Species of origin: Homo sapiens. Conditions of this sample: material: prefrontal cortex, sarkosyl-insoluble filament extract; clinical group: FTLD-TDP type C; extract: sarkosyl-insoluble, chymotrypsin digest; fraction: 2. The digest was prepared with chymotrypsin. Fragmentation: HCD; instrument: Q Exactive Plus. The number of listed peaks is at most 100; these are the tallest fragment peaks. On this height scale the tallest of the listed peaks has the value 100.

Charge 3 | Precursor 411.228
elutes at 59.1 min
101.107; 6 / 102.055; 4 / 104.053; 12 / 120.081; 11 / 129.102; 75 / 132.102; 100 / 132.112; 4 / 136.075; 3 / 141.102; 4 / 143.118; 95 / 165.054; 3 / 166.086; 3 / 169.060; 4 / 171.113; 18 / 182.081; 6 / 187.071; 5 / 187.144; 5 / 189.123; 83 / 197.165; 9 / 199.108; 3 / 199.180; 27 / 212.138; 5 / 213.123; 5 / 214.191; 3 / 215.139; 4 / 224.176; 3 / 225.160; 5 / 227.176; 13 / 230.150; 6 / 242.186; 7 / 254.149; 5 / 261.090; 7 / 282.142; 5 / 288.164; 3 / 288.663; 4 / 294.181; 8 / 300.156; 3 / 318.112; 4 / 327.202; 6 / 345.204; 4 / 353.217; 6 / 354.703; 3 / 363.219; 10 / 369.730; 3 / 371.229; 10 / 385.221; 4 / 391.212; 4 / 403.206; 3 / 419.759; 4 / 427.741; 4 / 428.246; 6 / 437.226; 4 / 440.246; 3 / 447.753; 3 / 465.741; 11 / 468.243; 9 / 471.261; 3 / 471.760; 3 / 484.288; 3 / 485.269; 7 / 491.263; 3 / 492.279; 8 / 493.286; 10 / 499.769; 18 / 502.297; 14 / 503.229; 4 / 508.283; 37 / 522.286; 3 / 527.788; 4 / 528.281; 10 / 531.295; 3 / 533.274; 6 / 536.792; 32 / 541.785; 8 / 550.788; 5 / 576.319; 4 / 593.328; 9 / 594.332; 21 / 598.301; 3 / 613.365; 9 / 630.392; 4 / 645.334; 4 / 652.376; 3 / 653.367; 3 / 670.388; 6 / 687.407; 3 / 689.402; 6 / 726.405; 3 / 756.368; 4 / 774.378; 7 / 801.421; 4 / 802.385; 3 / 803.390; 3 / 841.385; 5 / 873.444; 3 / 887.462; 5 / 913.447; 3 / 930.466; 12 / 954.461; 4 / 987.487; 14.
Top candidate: KLENKMEGIGL
Est. probability: 99%
Formula: C53H94N14O17S | Explained intensity: 35% | Backbone bonds with an ion: 8 of 10 | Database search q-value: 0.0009 | Source protein: PRA1 family protein 3 (ARL6IP5, O75915) | Position in protein: 147-157 | Species: Homo sapiens | Observed mass: 1230.662 Da | Peptide ends: one end was not made by the enzyme | Residues whose order the peaks leave open: K1-L2, M6-E7
Marked peaks: {"101.107": "a1", "102.055": "imm(E)", "104.053": "imm(M)", "132.102": "y1", "171.113": "y2-H2O", "189.123": "y2", "214.191": "a2", "224.176": "b2-H2O", "225.160": "b2-NH3", "242.186": "b2", "282.142": "int. EGI-H2O", "300.156": "int. EGI", "318.112": "int. MEG", "353.217": "b3-H2O", "371.229": "b3", "437.226": "b7^2", "465.741": "b8^2", "468.243": "b4-NH3", "485.269": "b4", "503.229": "int. ENKM", "522.286": "b9^2", "541.785": "b10-H2O^2", "550.788": "b10^2", "613.365": "b5", "726.405": "b6-H2O", "873.444": "b7", "913.447": "b8-NH3", "930.466": "b8"}